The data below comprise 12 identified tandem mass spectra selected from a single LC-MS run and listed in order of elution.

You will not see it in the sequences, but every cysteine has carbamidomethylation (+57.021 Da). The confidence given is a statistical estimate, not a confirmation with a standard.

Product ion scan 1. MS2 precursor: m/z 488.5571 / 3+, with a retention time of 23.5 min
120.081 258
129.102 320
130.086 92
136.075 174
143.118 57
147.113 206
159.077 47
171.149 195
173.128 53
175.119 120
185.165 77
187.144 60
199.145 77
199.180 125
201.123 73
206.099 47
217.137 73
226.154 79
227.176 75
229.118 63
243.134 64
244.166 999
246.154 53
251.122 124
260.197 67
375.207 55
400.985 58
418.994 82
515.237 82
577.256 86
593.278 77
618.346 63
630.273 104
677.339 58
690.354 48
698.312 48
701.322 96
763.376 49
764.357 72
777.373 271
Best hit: MFGVAGHENTTGDK [probable, 90%]
Monoisotopic mass: 1462.6511 Da | Explained intensity: 26% | Stretches of unproven order: M1-F2, G3-V4, A5-H7, E8-D13
Ion assignments:
120.081  immonium F
129.102  y1-H2O
130.086  y1-NH3
147.113  y1
251.122  a2
515.237  y10^2
593.278  y12^2
764.357  y7

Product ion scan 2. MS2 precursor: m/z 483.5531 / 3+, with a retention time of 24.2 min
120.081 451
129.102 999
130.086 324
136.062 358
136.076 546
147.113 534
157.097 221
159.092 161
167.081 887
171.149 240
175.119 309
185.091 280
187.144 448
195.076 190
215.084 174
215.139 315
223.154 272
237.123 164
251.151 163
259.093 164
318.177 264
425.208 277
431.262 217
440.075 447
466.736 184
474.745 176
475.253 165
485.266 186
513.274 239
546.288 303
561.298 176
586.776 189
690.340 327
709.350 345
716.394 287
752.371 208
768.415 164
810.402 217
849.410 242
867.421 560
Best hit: EEEEELEEEKR [probable, 90%]
Monoisotopic mass: 1447.6314 Da | Explained intensity: 11% | Stretches of unproven order: E5-L6, E8-K10
Ion assignments:
175.119  y1
259.093  b2
466.736  y7^2
561.298  y4
586.776  y9-H2O^2
690.340  y5

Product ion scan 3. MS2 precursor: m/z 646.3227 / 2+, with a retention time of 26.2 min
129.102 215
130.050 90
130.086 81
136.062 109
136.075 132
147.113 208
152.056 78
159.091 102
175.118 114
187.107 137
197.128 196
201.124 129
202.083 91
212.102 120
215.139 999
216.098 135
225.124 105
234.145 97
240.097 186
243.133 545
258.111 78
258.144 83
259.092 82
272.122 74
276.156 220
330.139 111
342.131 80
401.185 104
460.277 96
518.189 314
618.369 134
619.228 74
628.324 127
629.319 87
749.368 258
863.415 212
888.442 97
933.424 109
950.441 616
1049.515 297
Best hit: ELVSNSSDAIEK [secure, 99%]
Monoisotopic mass: 1290.6303 Da | Explained intensity: 60% | Stretches of unproven order: E1-L2, S6-D8, A9-I10
Ion assignments:
129.102  y1-H2O
130.086  y1-NH3
147.113  y1
187.107  internal VS
202.083  internal SN
215.139  a2
225.124  b2-H2O
243.133  b2
258.144  y2-H2O
276.156  y2
460.277  y4
749.368  y7
863.415  y8
933.424  y9-NH3
950.441  y9
1049.515  y10

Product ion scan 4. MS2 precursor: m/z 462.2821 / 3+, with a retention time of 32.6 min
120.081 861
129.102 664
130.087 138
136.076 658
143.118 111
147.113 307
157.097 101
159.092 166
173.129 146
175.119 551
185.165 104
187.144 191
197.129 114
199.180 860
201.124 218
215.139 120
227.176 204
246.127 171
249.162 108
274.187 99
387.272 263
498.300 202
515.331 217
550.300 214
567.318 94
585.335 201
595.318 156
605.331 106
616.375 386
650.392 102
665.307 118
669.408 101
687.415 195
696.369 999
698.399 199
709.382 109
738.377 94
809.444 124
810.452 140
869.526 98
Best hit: KQQISLATQLVR [secure, 99%]
Monoisotopic mass: 1383.8198 Da | Explained intensity: 32% | Stretches of unproven order: K1-I4
Ion assignments:
120.081  b2-H2O^2
175.119  y1
274.187  y2
387.272  y3
498.300  b4
515.331  y4
585.335  b5
616.375  y5
669.408  y6-H2O
687.415  y6
869.526  y8-H2O

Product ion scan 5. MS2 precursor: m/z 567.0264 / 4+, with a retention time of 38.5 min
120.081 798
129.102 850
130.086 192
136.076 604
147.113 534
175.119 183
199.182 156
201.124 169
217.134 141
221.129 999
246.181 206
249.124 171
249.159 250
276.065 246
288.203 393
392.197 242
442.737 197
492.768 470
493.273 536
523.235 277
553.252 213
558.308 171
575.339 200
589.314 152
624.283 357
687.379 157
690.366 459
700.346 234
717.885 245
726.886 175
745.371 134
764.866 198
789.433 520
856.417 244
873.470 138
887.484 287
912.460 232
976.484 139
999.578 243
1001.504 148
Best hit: MGQHVPTLHPTAEELTMGGMK [probable, 90%]
Monoisotopic mass: 2264.0752 Da | Explained intensity: 26% | Stretches of unproven order: M1-V5, P6-H9, P10-E13, G18-M20
Ion assignments:
129.102  y1-H2O
130.086  y1-NH3
147.113  y1
392.197  y4
523.235  y5
553.252  b5
624.283  y6
700.346  b13^2
764.866  b14^2
1001.504  b9

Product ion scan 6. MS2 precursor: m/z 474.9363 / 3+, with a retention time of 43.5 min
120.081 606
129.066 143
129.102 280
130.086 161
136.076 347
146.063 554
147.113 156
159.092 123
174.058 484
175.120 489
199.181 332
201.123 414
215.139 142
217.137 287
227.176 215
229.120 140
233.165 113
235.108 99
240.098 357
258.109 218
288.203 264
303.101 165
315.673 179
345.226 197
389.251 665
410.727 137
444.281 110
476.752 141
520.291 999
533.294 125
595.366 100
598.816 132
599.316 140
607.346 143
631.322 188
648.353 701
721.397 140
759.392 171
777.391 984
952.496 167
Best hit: IIMLDQNHLLGR [secure, 99%]
Monoisotopic mass: 1421.7813 Da | Explained intensity: 19% | Stretches of unproven order: D5-N7, H8-L9, L10-G11
Ion assignments:
175.120  y1
199.181  a2
227.176  b2
345.226  y3
410.727  y7-NH3^2
476.752  y8^2
533.294  y9^2
595.366  y5
598.816  y10^2
599.316  y10^2 iso1
952.496  y8

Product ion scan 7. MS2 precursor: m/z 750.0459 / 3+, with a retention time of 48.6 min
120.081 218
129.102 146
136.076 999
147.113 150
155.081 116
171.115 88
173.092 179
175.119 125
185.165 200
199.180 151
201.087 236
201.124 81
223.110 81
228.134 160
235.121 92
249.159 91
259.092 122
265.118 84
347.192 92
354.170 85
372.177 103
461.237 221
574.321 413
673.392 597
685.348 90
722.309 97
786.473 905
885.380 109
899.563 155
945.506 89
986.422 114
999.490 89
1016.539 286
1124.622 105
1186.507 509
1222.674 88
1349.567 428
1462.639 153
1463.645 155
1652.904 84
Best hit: AEYTPHVDTGDYIIVINAEK [probable, 90%]
Monoisotopic mass: 2247.1059 Da | Explained intensity: 68% | Stretches of unproven order: A1-E2, Y3-D11, A18-E19
Ion assignments:
129.102  y1-H2O
136.076  immonium Y
147.113  y1
173.092  a2
201.087  b2
228.134  internal IN
235.121  internal PH
265.118  internal YT
347.192  y3
461.237  y4
574.321  y5
673.392  y6
786.473  y7
899.563  y8
1186.507  b11
1349.567  b12
1462.639  b13
1463.645  b13 iso1

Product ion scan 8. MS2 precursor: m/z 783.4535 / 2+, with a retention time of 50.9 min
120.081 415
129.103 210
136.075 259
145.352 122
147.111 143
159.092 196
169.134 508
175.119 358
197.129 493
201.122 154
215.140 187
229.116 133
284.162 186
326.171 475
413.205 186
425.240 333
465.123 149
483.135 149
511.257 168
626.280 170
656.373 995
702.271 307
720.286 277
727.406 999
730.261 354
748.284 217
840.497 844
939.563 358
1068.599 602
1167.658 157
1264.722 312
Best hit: LTSPVEVIAPGVIDR [secure, 99%]
Monoisotopic mass: 1564.8825 Da | Explained intensity: 62% | Stretches of unproven order: L1-T2, P10-D14
Ion assignments:
175.119  y1
197.129  b2-H2O
215.140  b2
284.162  b3-H2O
326.171  internal PVE
413.205  internal SPVE
425.240  internal PVEV
656.373  y6
727.406  y7
840.497  y8
939.563  y9
1068.599  y10
1167.658  y11
1264.722  y12

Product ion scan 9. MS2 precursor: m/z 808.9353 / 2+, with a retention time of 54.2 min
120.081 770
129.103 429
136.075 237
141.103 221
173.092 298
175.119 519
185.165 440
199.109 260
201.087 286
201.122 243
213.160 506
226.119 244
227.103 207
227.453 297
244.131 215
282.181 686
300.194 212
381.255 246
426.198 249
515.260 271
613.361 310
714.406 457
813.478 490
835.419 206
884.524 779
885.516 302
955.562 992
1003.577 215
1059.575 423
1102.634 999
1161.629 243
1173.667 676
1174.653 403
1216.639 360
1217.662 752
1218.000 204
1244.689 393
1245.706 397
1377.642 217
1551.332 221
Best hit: EAATAAFAAVTPILDR [secure, 99%]
Monoisotopic mass: 1615.8570 Da | Explained intensity: 50% | Stretches of unproven order: E1-A2, A3-T4, P12-D15
Ion assignments:
120.081  immonium F
173.092  a2
175.119  y1
199.109  internal TP
201.087  b2
201.122  internal VT
244.131  a3
426.198  b5-H2O
613.361  y5
714.406  y6
813.478  y7
884.524  y8
955.562  y9
1102.634  y10
1173.667  y11
1244.689  y12

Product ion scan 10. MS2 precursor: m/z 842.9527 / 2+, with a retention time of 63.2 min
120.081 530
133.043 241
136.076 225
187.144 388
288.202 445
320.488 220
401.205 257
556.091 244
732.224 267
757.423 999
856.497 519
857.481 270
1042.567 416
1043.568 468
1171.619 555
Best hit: TIDALEWVGPSLDLR [probable, 90%]
Monoisotopic mass: 1683.8832 Da | Explained intensity: 67% | Stretches of unproven order: T1-A4, G9-D13, L14-R15
Ion assignments:
187.144  a2
288.202  y2
401.205  b4
757.423  y7
856.497  y8
1042.567  y9
1043.568  y9 iso1
1171.619  y10

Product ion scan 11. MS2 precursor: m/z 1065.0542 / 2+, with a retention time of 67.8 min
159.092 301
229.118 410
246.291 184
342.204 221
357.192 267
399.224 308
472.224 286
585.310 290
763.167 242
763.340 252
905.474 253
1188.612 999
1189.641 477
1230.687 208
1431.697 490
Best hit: DIIGWIDQPSVELSNALMK [probable, 90%]
Monoisotopic mass: 2128.0874 Da | Explained intensity: 68% | Stretches of unproven order: D1-I2, D7-Q8, P9-V11, E12-K19
Ion assignments:
159.092  immonium W
229.118  b2
342.204  b3
357.192  internal IGW
399.224  b4
585.310  b5
905.474  y8
1188.612  y11
1431.697  y13

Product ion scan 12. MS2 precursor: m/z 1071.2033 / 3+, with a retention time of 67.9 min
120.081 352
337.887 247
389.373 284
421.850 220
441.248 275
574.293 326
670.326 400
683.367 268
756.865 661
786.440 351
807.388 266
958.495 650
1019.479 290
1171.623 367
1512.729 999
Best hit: AGAQLLEPIMNVDVFTPEDNVGDVIGDLNR [probable, 90%]
Monoisotopic mass: 3210.5867 Da | Explained intensity: 83% | Stretches of unproven order: A1-L5, L6-E7, P8-F15, P17-D19, N20-V21, G22-D23, V24-I25, G26-R30
Ion assignments:
120.081  immonium F
441.248  b5
574.293  y5
670.326  internal PIMNVD
683.367  b7
756.865  y14^2
786.440  y7
807.388  y15^2
958.495  y9
1171.623  y11
1512.729  y14

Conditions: The sample: organism: Turritopsis sp; material: early stolon; treatment: mechanical injury. Peptides were generated by digestion with trypsin. Fragmentation: HCD; instrument: LTQ Orbitrap.